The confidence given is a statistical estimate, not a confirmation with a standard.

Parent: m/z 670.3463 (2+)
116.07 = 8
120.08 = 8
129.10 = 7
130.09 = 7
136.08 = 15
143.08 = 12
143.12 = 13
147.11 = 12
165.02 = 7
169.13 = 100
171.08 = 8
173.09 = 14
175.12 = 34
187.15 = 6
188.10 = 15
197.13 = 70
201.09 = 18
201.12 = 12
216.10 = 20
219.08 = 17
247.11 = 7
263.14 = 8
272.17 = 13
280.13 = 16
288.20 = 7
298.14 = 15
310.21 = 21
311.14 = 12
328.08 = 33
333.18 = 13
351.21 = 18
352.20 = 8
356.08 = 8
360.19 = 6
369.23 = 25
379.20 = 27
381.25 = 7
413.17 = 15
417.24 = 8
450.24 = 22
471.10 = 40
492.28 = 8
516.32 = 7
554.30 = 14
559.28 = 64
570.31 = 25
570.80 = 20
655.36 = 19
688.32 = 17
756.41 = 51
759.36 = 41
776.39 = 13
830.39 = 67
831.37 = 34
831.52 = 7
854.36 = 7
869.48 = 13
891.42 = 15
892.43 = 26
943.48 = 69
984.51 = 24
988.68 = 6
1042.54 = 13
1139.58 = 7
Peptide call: EAPVLAAEPEADK (prob. 99%)
PTMs: none
Chemical formula: C58H94N14O22
Calculated mass: 1338.6667 Da
Precursor error: +8.5 ppm
Source protein: Thioredoxin domain-containing protein 5 (TXNDC5, Q8NBS9)
Taxon: Homo sapiens
Measured neutral mass: 1338.678 Da
Residues the ladder does not order: E1-A2, P9-E10, A11-D12
Annotation: y1-H2O at 129.10 | y1-NH3 at 130.09 | y1 at 147.11 | a2 at 173.09 | b2 at 201.09 | b3-H2O at 280.13 | b3 at 298.14 | PVL internal at 310.21 | y3 at 333.18 | b4-H2O at 379.20 | APVL internal at 381.25 | PEAD internal at 413.17 | b5-H2O at 492.28 | y5 at 559.28 | y11++ at 570.31 | y6 at 688.32 | y7 at 759.36 | y8 at 830.39 | y9 at 943.48 | y10 at 1042.54

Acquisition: Species of origin: Homo sapiens. Fragmentation = HCD.